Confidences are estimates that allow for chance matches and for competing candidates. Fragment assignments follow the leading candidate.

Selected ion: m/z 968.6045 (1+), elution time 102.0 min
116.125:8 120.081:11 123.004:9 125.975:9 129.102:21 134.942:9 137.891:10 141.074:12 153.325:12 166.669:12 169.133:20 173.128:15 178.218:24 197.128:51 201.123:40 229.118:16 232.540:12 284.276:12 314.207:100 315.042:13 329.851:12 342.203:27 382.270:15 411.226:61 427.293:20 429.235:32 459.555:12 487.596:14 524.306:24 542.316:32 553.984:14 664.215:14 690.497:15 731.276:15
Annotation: a2 (173.128) | b2 (201.123) | b3 (314.207) | y4-H2O (411.226) | b4 (427.293) | y4 (429.235) | y5-H2O (524.306) | y5 (542.316)
Interpretation: SLIIILPAE
Posterior probability: 45%
Could also be: SLLLLAEPL [30%]; SLLIDLPVV [10%]
Precursor neutral mass: 967.597 Da

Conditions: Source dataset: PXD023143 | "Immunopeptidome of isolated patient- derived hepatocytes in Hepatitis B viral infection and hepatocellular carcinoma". Biological source: Homo sapiens. Experimental condition: extract: HLA-I bound peptides (immunoprecipitation). The peptides were analyzed without enzymatic digestion. Acquisition details: instrument Orbitrap Fusion Lumos, fragmentation HCD.